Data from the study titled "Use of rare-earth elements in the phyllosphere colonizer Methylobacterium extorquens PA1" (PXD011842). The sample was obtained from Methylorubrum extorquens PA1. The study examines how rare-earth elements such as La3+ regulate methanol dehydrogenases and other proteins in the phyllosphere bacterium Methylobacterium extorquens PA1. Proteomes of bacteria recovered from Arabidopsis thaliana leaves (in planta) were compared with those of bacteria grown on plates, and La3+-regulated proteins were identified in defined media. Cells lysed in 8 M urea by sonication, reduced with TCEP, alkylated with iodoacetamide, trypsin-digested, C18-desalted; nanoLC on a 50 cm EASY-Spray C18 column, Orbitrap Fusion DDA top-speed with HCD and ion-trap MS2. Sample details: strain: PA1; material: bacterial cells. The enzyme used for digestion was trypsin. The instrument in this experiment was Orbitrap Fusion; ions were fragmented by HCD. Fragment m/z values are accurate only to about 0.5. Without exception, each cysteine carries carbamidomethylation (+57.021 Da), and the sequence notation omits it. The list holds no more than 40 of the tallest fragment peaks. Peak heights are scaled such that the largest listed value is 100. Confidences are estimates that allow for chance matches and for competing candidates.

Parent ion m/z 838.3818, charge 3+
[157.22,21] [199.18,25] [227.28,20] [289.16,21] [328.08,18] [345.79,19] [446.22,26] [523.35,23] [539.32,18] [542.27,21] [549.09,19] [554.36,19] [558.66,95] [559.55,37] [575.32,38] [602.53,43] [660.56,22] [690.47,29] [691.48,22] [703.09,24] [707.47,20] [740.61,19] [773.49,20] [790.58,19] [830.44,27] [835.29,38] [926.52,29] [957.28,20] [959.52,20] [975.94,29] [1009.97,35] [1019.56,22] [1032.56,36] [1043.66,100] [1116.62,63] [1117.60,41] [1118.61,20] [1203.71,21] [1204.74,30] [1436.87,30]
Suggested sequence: TMNTYLGACQGLSPDDVDEATVR
Match confidence: 0.90
Modifications: only the fixed ones
Elemental formula: C103H165N29O40S2
Precursor error: +1.0 ppm
Intensity explained: 29%
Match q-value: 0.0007
Taxon: Methylorubrum extorquens
Order taken from the database: T1-L12, D15-V17, A20-R23
Labelled peaks: y1-H2O+ 157.22, y6++ 345.79, y4+ 446.22, y5+ 575.32, y11++ 602.53, y6+ 690.47, b6-NH3+ 707.47, y9+ 1019.56, y10+ 1116.62, y10+ isotope 1117.60, y11+ 1203.71